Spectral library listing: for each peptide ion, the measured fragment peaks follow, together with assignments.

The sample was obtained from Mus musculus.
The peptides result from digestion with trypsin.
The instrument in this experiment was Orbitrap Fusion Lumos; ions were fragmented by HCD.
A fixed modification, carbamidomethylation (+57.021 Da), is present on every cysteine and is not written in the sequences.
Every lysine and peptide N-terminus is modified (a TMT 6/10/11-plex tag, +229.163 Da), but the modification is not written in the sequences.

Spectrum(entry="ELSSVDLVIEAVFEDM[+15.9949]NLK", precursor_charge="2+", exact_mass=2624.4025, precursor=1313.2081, mz=[178.200, 860.456, 230.170, 376.276, 973.541, 178.207, 1072.609, 686.440, 917.461, 646.361, 120.081, 489.360, 359.213, 385.172, 1186.698, 723.463, 1077.573, 472.297, 1185.693, 618.365, 559.330, 1733.188, 960.623, 658.362, 331.217, 136.076, 1141.576, 1992.460, 1245.244, 312.032, 212.103, 555.336, 664.359, 480.613, 841.022, 266.495, 243.502, 231.247, 343.372, 227.113, 285.107, 138.055, 185.970, 141.535, 125.731, 132.804], intensity=[999, 610, 493, 421, 290, 277, 268, 204, 201, 178, 160, 153, 139, 133, 106, 104, 101, 96, 94, 92, 88, 80, 80, 79, 79, 78, 76, 76, 75, 73, 72, 71, 69, 67, 67, 66, 65, 65, 63, 62, 59, 57, 56, 54, 45, 42], ion=["", "b6", "intact tag", "y1", "b7", "", "b8", "y4-CH4SO", "", "b4", "imm(F)", "y2", "b1", "", "b9 iso1", "", "y17^2", "b2", "b9", "a4", "b3", "", "", "", "a1", "", "y7", "", "", "", "", "", "", "", "", "", "", "", "", "", "", "", "", "", "", ""])
Estimated confidence: 99%